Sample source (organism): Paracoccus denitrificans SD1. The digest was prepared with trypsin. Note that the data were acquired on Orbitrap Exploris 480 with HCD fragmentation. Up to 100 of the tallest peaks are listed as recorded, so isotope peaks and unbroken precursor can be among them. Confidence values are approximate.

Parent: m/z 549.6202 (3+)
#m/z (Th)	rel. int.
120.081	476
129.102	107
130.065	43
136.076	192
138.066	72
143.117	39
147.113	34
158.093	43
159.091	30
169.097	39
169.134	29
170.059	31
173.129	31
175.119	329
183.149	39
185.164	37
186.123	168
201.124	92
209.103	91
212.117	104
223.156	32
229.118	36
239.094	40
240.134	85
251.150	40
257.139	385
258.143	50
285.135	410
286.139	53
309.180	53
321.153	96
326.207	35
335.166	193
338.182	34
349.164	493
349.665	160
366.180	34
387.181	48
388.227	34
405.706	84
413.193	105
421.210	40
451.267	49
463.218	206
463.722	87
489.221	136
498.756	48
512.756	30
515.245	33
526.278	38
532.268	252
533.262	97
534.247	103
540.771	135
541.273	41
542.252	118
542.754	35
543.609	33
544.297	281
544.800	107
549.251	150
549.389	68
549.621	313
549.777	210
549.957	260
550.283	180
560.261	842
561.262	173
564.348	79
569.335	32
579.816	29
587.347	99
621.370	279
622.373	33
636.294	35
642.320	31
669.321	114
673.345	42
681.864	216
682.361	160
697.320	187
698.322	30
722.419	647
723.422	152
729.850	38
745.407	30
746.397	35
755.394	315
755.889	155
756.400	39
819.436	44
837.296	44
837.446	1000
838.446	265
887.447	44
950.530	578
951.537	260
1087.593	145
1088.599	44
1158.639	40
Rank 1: HFGFAHLDTGLLYR, confident
Mods: none; Formula: C78H111N21O19; Calculated mass: 1645.8365 Da; Mass error: +1.4 ppm; Bonds covered: 12 of 13; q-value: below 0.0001; Protein match: Cytidylate kinase (cmk, A1B8K6); Residues: 25-38; Measured neutral mass: 1645.839 Da
Fragment matches: 175.119 y1, 338.182 y2, 451.267 y3, 564.348 y4, 621.370 y5, 722.419 y6, 837.446 y7, 950.530 y8, 1087.593 y9, 544.297 y9++, 1158.639 y10, 579.816 y10++, 681.864 y12++, 755.394 y13++, 285.135 b2, 489.221 b4, 560.261 b5, 697.320 b6, 349.164 b6++, 405.706 b7++, 463.218 b8++, 542.252 b10++, 158.093 y1-NH3, 321.153 y2-NH3, 819.436 y7-H2O, 673.345 y12-NH3++, 746.397 y13-H2O++, 257.139 a2, 532.268 a5, 669.321 a6, 543.609 p-H2O+++, 549.621 p+++, 201.124 LD-CO internal, 209.103 AH internal, 223.156 HL-CO internal, 229.118 LD internal, 251.150 HL internal, 366.180 HLD internal, 413.193 GFAH internal, 120.081 F immonium, 136.076 Y immonium, 258.143 a2 M+1, 286.139 b2 M+1, 349.665 b6++ M+1, 463.722 b8++ M+1, 542.754 b10++ M+1, 544.800 y9++ M+1, 549.957 p+++ M+1, 561.262 b5 M+1, 622.373 y5 M+1, 682.361 y12++ M+1, 698.322 b6 M+1, 723.422 y6 M+1, 755.889 y13++ M+1, 838.446 y7 M+1, 951.537 y8 M+1, 1088.599 y9 M+1